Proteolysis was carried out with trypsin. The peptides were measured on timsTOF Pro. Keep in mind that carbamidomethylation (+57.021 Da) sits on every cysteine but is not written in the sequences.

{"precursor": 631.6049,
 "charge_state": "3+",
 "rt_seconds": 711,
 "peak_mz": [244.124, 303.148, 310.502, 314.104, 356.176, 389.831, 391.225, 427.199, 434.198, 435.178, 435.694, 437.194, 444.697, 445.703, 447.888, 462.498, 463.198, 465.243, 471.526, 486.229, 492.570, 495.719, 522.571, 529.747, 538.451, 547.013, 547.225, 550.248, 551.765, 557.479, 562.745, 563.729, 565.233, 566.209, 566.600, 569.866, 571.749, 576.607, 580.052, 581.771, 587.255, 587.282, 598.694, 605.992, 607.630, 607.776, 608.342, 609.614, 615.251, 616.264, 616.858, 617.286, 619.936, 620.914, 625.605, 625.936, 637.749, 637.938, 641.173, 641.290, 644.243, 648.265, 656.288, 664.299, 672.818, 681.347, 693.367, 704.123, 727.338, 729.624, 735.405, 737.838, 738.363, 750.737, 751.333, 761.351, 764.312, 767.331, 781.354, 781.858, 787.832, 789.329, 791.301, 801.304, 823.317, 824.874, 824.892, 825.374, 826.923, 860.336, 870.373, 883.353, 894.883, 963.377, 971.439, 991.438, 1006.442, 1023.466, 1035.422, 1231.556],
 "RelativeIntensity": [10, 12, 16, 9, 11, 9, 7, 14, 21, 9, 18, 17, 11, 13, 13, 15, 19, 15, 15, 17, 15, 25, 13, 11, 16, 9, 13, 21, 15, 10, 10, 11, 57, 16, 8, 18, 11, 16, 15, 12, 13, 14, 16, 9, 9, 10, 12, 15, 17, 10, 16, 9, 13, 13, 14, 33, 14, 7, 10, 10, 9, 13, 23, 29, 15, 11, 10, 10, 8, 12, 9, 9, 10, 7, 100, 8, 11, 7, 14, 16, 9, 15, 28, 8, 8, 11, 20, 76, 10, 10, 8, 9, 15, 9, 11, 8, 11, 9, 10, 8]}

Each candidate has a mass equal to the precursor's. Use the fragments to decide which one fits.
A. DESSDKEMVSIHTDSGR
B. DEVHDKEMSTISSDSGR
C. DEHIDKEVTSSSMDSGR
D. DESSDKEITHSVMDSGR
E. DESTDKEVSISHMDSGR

Candidate D: DESSDKEITHSVMDSGR. Looking at matched b and y ions, we get 8 for A, 3 for B, 4 for C, 13 for D and 7 for E.

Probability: 99%
Marked peaks:
b3-H2O	314.104
y4	434.198
y8-H2O²⁺	435.694
y8²⁺	444.697
y9-H2O²⁺	486.229
y5-H2O	547.225
y15³⁺	550.248
y10²⁺	551.765
b10-H2O²⁺	562.745
y5	565.233
b10²⁺	571.749
y11-NH3²⁺	607.776
b11²⁺	615.251
p-H2O³⁺	625.605
p-NH3³⁺	625.936
b6-H2O	644.243
b12-NH3²⁺	656.288
y6	664.299
y13²⁺	737.838
y7	751.333
y14²⁺	781.354
y14²⁺ 13C	781.858
b14²⁺	787.832
b7	791.301
y15²⁺	824.892
y8-H2O	870.373
y9-H2O	971.439
y11	1231.556